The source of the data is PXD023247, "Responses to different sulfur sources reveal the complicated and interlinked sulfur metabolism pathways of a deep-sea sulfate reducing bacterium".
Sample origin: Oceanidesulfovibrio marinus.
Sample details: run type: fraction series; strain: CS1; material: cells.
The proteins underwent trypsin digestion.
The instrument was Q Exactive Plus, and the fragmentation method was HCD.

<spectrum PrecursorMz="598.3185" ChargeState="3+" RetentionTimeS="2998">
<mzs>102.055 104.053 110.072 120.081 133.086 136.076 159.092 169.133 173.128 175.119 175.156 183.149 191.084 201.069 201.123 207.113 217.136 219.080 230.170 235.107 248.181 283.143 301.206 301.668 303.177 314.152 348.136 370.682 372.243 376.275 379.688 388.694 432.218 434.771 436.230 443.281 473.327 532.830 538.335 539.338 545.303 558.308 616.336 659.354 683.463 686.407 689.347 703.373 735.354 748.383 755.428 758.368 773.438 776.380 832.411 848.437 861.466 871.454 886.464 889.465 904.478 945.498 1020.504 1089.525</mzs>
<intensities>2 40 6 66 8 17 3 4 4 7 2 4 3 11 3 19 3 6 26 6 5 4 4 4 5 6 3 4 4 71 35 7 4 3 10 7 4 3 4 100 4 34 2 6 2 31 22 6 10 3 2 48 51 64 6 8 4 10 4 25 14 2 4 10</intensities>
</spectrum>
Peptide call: [TMT6plex]-AAADMSLMSFYK[TMT6plex] (very strong)
Modifications: a TMT 6/10/11-plex tag on the N-terminus and a TMT 6/10/11-plex tag on K12 | Chemical formula: C75[13C]8H131N15[15N]2O22S2 | Explained intensity: 79% | Cleavages seen: 11 of 11 | Taxon: Oceanidesulfovibrio marinus | Precursor neutral mass: 1791.934 Da | Order not shown by the fragments: none
Ion assignments:
376.275	y1
539.338	y2
686.407	y3
773.438	y4
904.478	y5
301.206	b1
372.243	b2
443.281	b3
558.308	b4
689.347	b5
776.380	b6
889.465	b7
1020.504	b8
755.428	y4-H2O
886.464	y5-H2O
758.368	b6-H2O
871.454	b7-H2O
1089.525	b9-H2O
748.383	a6
861.466	a7
173.128	internal SL-CO
191.084	internal MS-CO
201.069	internal MS-H2O
201.123	internal SL
207.113	internal SF-CO
219.080	internal MS
235.107	internal SF
104.053	Imm-M
120.081	Imm-F
136.076	Imm-Y
230.170	whole tag